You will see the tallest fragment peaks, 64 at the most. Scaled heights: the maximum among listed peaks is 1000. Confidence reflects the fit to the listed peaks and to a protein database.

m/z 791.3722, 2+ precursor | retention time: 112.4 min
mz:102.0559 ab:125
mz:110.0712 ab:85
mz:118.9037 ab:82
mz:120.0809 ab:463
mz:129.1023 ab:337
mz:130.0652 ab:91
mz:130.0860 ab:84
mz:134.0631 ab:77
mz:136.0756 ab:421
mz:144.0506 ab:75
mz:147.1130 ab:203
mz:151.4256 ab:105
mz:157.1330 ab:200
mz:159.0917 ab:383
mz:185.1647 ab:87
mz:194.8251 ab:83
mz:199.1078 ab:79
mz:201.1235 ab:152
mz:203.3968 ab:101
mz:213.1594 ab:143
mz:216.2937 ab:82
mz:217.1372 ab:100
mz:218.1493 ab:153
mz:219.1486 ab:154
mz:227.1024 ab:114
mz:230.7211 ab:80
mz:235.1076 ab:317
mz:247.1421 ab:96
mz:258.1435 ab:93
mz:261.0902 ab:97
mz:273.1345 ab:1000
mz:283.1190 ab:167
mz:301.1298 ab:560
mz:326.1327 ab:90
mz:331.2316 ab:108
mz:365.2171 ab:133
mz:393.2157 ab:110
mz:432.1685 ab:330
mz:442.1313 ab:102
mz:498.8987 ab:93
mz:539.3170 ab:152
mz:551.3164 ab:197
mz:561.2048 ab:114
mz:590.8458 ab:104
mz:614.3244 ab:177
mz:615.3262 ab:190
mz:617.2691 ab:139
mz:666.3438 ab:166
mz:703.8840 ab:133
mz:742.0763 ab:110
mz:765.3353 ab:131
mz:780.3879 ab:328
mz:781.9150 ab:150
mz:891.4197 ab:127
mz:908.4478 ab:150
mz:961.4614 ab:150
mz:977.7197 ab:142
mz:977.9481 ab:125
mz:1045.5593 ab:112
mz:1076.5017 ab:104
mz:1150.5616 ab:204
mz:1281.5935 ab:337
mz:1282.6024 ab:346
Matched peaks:
| m/z | ion |
|---|---|
| 102.0559 | E immonium |
| 129.1023 | y1-H2O+ |
| 130.0860 | y1-NH3+ |
| 136.0756 | Y immonium |
| 147.1130 | y1+ |
| 159.0917 | W immonium |
| 201.1235 | y2-NH3+ |
| 218.1493 | y2+ |
| 261.0902 | ME internal |
| 273.1345 | a2+ |
| 283.1190 | b2-H2O+ |
| 301.1298 | b2+ |
| 331.2316 | y3+ |
| 432.1685 | b3+ |
| 551.3164 | y5+ |
| 561.2048 | b4+ |
| 666.3438 | y6+ |
| 780.3879 | y7+ |
| 891.4197 | y8-NH3+ |
| 908.4478 | y8+ |
| 1150.5616 | y10+ |
| 1281.5935 | y11+ |
| 1282.6024 | y11+ isotope |
Leading candidate: NWMELQNN(+0.98)GYIAK
Match confidence: 99%
PTMs: deamidation on N8
Cleavages seen: 10 of 12
Source protein: General transcription and DNA repair factor IIH helicase/translocase subunit XPB (ERCC3, P19447)
Location: 492-504

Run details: The sample comes from Homo sapiens. Experimental condition: method: Q Exactive, LC-MS/MS. Ion dissociation was performed by HCD.